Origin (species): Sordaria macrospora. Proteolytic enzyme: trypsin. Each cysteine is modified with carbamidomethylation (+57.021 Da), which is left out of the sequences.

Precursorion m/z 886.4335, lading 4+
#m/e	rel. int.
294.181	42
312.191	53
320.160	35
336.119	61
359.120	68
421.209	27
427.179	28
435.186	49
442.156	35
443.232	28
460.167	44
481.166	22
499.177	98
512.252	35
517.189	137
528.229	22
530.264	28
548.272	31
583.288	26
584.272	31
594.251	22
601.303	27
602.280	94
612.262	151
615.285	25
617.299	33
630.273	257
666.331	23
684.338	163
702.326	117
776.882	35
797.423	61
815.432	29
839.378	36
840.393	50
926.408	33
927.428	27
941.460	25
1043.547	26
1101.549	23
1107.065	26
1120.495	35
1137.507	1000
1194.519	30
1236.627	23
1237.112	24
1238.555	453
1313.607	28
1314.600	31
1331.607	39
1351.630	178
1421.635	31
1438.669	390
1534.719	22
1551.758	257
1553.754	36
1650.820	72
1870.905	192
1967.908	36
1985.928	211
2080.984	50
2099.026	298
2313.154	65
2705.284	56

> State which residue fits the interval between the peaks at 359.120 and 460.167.
A residue mass of 101.048, that of threonine (T), matches the observed gap of 101.047.

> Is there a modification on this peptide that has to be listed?
Nope.

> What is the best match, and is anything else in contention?
- DGGETGIPLTMSATILDGYVLSLTPNSHSYNYR, 0.99

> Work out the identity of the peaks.
  294.181 int. PLT-18
  312.191 int. PLT
  320.160 int. GYV
  336.119 int. DGY
  359.120 b(4)
  435.186 int. DGYV
  442.156 b(5)-18
  443.232 int. PLTM
  460.167 b(5)
  499.177 b(6)-18
  517.189 b(6)
  530.264 int. PLTMS
  601.303 int. PLTMSA
  602.280 a(7)
  612.262 b(7)-18
  615.285 y(4)
  630.273 b(7)
  702.326 y(5)
  839.378 y(6)
  926.408 y(7)
  941.460 b(10)
  1120.495 y(9)-17
  1137.507 y(9)
  1238.555 y(10)
  1313.607 b(14)-18
  1314.600 b(14)-18+i
  1331.607 b(14)
  1351.630 y(11)
  1421.635 y(12)-17
  1438.669 y(12)
  1534.719 y(13)-17
  1551.758 y(13)
  1650.820 y(14)
  1870.905 y(16)
  1967.908 y(17)-18
  1985.928 y(17)
  2080.984 y(18)-18
  2099.026 y(18)
  2313.154 y(20)

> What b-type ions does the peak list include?
b4, b5, b6, b7, b10 and b14.

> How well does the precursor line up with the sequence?
Using the theoretical m/z of 886.4332, one obtains an error of +0.4 ppm.

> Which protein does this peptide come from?
Flavin-nucleotide-binding protein (SMACR_03861, A0A8S8ZK57), residues 94 to 126.

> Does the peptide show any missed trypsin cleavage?
No missed sites.